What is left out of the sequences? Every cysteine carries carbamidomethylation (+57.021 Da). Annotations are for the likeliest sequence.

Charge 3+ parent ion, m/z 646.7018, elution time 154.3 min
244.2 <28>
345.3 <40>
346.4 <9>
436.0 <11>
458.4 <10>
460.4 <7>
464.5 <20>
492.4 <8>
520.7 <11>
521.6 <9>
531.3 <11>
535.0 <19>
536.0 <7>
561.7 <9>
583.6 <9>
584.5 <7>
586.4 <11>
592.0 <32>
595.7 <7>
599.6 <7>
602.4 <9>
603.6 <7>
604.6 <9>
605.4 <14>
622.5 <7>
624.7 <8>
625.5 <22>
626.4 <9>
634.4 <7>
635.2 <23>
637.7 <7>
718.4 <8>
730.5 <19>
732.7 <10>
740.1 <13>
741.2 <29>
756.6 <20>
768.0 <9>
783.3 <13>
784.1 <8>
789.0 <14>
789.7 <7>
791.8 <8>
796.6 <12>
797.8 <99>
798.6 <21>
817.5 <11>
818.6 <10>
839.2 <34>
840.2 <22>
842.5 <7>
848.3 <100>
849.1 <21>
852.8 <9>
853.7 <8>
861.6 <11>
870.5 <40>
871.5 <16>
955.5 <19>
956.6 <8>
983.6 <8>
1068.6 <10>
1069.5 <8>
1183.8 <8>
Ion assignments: 244.2: y2 +PK, 345.3: y3 +T, 458.4: y4 +L, 586.4: y5 +Q, 756.6: y7 +LG, 870.5: y8 +N, 436.0: y8²⁺, 983.6: y9 +I, 492.4: y9²⁺, 842.5: b8, 955.5: b9 +I, 1068.6: b10 +I, 535.0: b10²⁺, 592.0: b11²⁺ +N, 741.2: b14²⁺ +LGQ, 797.8: b15²⁺ +L, 848.3: b16²⁺ +T, 718.4: y13-H2O²⁺, 839.2: b16-H2O²⁺, 871.5: y8 M+1, 956.6: b9 M+1, 1069.5: b10 M+1
Peptide call: AKGDILDEIINLGQLTPK
How sure: near certain, 99%
PTMs: none | Precursor error: +0.1 ppm | Matched intensity: 55% | Observed mass: 1937.084 Da | Order not shown by the fragments: A1-E8, L12-G13, P17-K18

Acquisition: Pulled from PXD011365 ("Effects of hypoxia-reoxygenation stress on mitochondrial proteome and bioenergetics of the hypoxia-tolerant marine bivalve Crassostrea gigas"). The material is from Magallana gigas. Conditions of this sample: material: gill mitochondria; extract: phosphoprotein-enriched mitochondrial proteins. Enzyme used for proteolysis: trypsin. Tandem mass spectra were obtained by CID. Expect fragment mass errors of up to 0.5 m/z.